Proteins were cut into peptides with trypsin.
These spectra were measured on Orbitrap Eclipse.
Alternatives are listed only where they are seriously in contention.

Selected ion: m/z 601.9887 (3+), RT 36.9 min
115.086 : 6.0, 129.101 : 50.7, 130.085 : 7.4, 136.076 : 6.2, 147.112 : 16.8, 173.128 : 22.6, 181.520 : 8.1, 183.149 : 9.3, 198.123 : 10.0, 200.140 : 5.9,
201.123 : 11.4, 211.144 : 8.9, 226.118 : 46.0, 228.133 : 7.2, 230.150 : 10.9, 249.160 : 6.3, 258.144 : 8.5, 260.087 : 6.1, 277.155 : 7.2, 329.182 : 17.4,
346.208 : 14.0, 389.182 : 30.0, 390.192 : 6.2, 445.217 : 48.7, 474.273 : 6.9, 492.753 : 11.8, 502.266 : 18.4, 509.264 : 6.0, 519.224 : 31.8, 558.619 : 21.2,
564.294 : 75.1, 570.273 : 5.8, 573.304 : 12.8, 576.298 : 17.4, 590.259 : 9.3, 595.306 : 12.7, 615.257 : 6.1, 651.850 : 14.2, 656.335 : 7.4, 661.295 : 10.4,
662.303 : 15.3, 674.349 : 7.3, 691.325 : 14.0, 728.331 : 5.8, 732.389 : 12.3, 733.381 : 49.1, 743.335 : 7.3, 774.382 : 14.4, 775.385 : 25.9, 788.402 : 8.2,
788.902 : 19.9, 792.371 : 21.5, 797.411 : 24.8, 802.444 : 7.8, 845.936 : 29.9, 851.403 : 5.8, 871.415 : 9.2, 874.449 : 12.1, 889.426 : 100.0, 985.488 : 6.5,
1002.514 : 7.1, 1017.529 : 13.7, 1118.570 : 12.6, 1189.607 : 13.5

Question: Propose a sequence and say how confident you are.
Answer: IPQYLATKPTDTEAQK, probability 99%

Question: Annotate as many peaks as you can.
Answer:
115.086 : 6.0 unassigned, 129.101 : 50.7 y1-H2O, 130.085 : 7.4 y1-NH3, 136.076 : 6.2 imm Y, 147.112 : 16.8 y1, 173.128 : 22.6 unassigned, 181.520 : 8.1 unassigned, 183.149 : 9.3 a2, 198.123 : 10.0 internal PQ-CO, 200.140 : 5.9 unassigned,
201.123 : 11.4 unassigned, 211.144 : 8.9 b2, 226.118 : 46.0 internal PQ, 228.133 : 7.2 unassigned, 230.150 : 10.9 internal TK, 249.160 : 6.3 internal YL-CO, 258.144 : 8.5 y2-NH3, 260.087 : 6.1 unassigned, 277.155 : 7.2 internal YL, 329.182 : 17.4 y3-NH3,
346.208 : 14.0 y3, 389.182 : 30.0 internal PQY, 390.192 : 6.2 unassigned, 445.217 : 48.7 y8(2+), 474.273 : 6.9 a4, 492.753 : 11.8 unassigned, 502.266 : 18.4 b4, 509.264 : 6.0 y9(2+), 519.224 : 31.8 unassigned, 558.619 : 21.2 unassigned,
564.294 : 75.1 y15(3+), 570.273 : 5.8 unassigned, 573.304 : 12.8 internal PQYLA, 576.298 : 17.4 y5, 590.259 : 9.3 unassigned, 595.306 : 12.7 y11(2+), 615.257 : 6.1 internal PTDTEA, 651.850 : 14.2 y12(2+), 656.335 : 7.4 unassigned, 661.295 : 10.4 unassigned,
662.303 : 15.3 unassigned, 674.349 : 7.3 internal PQYLAT, 691.325 : 14.0 y6, 728.331 : 5.8 unassigned, 732.389 : 12.3 unassigned, 733.381 : 49.1 y13(2+), 743.335 : 7.3 unassigned, 774.382 : 14.4 unassigned, 775.385 : 25.9 unassigned, 788.402 : 8.2 y14-H2O(2+),
788.902 : 19.9 y14-NH3(2+), 792.371 : 21.5 y7, 797.411 : 24.8 y14(2+), 802.444 : 7.8 unassigned, 845.936 : 29.9 y15(2+), 851.403 : 5.8 unassigned, 871.415 : 9.2 y8-H2O, 874.449 : 12.1 unassigned, 889.426 : 100.0 y8, 985.488 : 6.5 unassigned,
1002.514 : 7.1 unassigned, 1017.529 : 13.7 y9, 1118.570 : 12.6 y10, 1189.607 : 13.5 y11
Further peaks fit a co-eluting peptide: TVQVLAAPC[+57.0215]DK/2 at m/z 601.32, with b2 = 201.123 | y4 = 519.224 | y5 = 590.259 | y6 = 661.295 | y7 = 774.382